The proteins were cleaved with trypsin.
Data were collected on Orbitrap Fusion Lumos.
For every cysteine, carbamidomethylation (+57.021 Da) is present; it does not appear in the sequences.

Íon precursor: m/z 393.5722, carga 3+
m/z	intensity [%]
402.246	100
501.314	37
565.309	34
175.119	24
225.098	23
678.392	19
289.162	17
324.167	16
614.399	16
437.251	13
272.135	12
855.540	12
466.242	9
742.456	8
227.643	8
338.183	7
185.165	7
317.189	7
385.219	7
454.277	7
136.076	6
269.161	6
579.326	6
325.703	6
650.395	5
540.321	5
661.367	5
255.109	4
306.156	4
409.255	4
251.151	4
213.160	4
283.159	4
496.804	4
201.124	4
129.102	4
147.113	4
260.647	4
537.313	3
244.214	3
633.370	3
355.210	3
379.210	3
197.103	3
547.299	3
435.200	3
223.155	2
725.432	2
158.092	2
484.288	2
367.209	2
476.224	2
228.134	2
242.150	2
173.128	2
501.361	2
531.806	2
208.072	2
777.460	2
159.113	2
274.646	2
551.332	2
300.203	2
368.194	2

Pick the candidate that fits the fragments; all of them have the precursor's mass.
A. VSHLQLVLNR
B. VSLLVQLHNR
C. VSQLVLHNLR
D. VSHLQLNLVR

Final answer: A, VSHLQLVLNR.

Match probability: 0.99
Fragment annotation: y(1)-NH3 (158.092) | a(2) (159.113) | y(1) (175.119) | internal LV-CO (185.165) | internal SH-CO (197.103) | internal LV (213.160) | internal HL-CO (223.155) | internal SH (225.098) | internal LN (228.134) | internal LQ (242.150) | internal HL (251.151) | y(2)-NH3 (272.135) | b(5)-NH3++ (274.646) | b(5)++ (283.159) | y(2) (289.162) | b(3)-H2O (306.156) | b(3) (324.167) | internal SHL (338.183) | internal HLQ (379.210) | y(3)-NH3 (385.219) | y(3) (402.246) | a(4) (409.255) | b(4) (437.251) | internal SHLQ (466.242) | y(4)-NH3 (484.288) | y(8)++ (496.804) | y(4) (501.314) | y(9)-NH3++ (531.806) | a(5) (537.313) | y(9)++ (540.321) | b(5)-H2O (547.299) | b(5) (565.309) | y(5) (614.399) | a(6) (650.395) | b(6)-NH3 (661.367) | b(6) (678.392) | y(6)-NH3 (725.432) | y(6) (742.456) | b(7) (777.460) | y(7) (855.540)